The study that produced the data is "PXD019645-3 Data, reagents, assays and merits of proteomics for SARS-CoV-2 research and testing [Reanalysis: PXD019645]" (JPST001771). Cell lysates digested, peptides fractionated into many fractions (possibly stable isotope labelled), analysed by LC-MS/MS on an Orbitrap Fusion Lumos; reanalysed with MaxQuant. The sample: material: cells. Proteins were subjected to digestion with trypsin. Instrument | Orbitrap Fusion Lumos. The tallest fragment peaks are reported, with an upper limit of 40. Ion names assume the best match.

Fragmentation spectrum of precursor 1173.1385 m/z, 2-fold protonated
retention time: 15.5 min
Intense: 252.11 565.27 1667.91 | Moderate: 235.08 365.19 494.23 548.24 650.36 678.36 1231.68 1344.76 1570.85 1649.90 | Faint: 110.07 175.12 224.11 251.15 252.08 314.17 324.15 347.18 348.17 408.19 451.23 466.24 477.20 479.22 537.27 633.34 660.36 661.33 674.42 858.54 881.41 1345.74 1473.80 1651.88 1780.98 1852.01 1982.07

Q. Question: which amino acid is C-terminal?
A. Residue: arginine (R).

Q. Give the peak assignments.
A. y1 +R 175.12; y6 674.42; y8 +AL 858.54; y12 1231.68; y13 +I 1344.76; y14 +E 1473.80; y15 +P 1570.85; y16 +P 1667.91; y17 +L 1780.98; y18 +A 1852.01; b2 +NH 252.11; b3 +L 365.19; b4 +E 494.23; b5 +A 565.27; b6 +L 678.36; y16-H2O 1649.90; b2-NH3 235.08; b3-H2O 347.18; b3-NH3 348.17; b4-NH3 477.20; b5-NH3 548.24; b6-NH3 661.33; a2 224.11; a5 537.27; a6 650.36; int(HL) 251.15; int(LEA) 314.17; int(PPE) 324.15; int(HLEA) 451.23; H immonium 110.07

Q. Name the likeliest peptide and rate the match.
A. NHLEALPPEIGGC(+57.02)VALSVLSLR (confident, 99%)

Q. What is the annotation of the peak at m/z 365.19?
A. At m/z 365.19 the ion is b3, which denotes the first 3 residues (NHL), charge 1+.

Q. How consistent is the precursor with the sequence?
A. Referenced to the computed m/z of 1173.1359, the error is +2.2 ppm.

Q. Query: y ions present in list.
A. y1, y6, y8, y12, y13, y14, y15, y16, y17 and y18.

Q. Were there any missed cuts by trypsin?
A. No missed sites.